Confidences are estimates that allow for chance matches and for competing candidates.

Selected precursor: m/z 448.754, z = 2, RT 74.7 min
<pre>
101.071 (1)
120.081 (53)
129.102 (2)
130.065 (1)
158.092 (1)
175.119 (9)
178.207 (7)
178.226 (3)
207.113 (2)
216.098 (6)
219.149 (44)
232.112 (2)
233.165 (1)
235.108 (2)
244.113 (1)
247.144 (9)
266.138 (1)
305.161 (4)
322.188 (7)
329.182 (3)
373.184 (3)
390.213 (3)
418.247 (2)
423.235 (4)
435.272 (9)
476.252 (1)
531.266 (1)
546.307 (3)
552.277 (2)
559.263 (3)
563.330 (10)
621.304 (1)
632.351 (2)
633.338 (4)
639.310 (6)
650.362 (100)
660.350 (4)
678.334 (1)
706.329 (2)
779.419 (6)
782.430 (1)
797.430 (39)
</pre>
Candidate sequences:
1) VFSQLFR, 99%
PTMs: none
Calculated monoisotopic mass: 895.4916 Da
Bond coverage: 6 of 6
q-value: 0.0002
Stretches of unproven order: none
Marked peaks: 101.071 immonium Q; 120.081 immonium F; 158.092 y1-NH3; 175.119 y1; 207.113 int. FS-CO; 216.098 int. SQ; 219.149 a2; 235.108 int. FS; 247.144 b2; 305.161 y2-NH3; 322.188 y2; 329.182 int. SQL; 390.213 y6-H2O++; 418.247 y3-NH3; 435.272 y3; 476.252 int. FSQL; 546.307 y4-NH3; 563.330 y4; 632.351 y5-H2O; 633.338 y5-NH3; 650.362 y5; 779.419 y6-H2O; 797.430 y6
Looks chimeric with: TRDWFSETFR (3+, m/z 448.88): 373.184 b3; 423.235 y3; 552.277 y4; 559.263 b4; 639.310 y5; 706.329 b5

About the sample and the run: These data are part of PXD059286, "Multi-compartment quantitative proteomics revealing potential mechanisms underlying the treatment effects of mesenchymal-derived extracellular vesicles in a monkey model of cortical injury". The origin of the sample is Macaca mulatta. Recorded for this sample: material: depleted plasma; health: cortical injury of primary motor cortex; time: 14 days after injury (before second infusion). The protein sample was treated with trypsin for digestion. Spectra were acquired by HCD fragmentation; the instrument was Orbitrap Fusion Lumos.